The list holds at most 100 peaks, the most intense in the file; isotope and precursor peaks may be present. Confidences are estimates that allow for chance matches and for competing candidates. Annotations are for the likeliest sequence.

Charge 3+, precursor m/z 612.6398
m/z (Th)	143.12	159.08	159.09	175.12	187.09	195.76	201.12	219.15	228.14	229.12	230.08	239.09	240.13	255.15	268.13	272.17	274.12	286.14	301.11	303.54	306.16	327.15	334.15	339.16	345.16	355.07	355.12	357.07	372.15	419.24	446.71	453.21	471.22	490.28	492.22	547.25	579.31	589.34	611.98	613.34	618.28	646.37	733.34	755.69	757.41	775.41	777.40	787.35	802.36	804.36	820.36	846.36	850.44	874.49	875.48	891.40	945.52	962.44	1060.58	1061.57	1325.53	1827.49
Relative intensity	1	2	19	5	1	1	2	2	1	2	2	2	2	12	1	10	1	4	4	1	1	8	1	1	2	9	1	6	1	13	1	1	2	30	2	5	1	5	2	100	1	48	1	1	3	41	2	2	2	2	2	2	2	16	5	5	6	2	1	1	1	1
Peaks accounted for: b2+ = 159.08; immonium W = 159.09; y1+ = 175.12; int VE-CO = 201.12; int GVA = 228.14; int VE = 229.12; int DN = 230.08; y2-NH3+ = 255.15; int VEG-H2O = 268.13; y2+ = 272.17; int SW = 274.12; int VEG = 286.14; int DNA = 301.11; int WF-CO = 306.16; b3-H2O+ = 327.15; int WF = 334.15; b3+ = 345.16; int DNAA = 372.15; y3+ = 419.24; y4+ = 490.28; b4+ = 492.22; y5+ = 589.34; y6+ = 646.37; y7-H2O+ = 757.41; y7+ = 775.41; b7-H2O+ = 802.36; b7+ = 820.36; y8+ = 874.49; b8+ = 891.40; y9+ = 945.52; b9+ = 962.44
Rank 1: ASWFVDNAAVEGVAFPR
Reliability: very high, 99%
Chemical formula: C85H122N22O24; Monoisotopic mass: 1834.9002 Da; Error: -1.4 ppm; Intensity explained: 61%; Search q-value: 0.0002; Protein: 6-phosphogluconolactonase (BJF96_g4411, A0A2J8CYH1); Residues: 240-256; Precursor neutral mass: 1834.898 Da; Order taken from the database: A1-S2, V5-N7

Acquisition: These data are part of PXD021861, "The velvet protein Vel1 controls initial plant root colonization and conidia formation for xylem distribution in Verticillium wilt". Taxonomy: Verticillium dahliae JR2. Sample details: strain: JR2; material: mycelium; medium: potato dextrose medium; time: 72 h growth; extract: GFP-Trap affinity pull-down. Digested with trypsin. Instrument of acquisition: Q Exactive HF. The peak lists were processed by MaxQuant, which moves fragments of known charge to their 1+ m/z.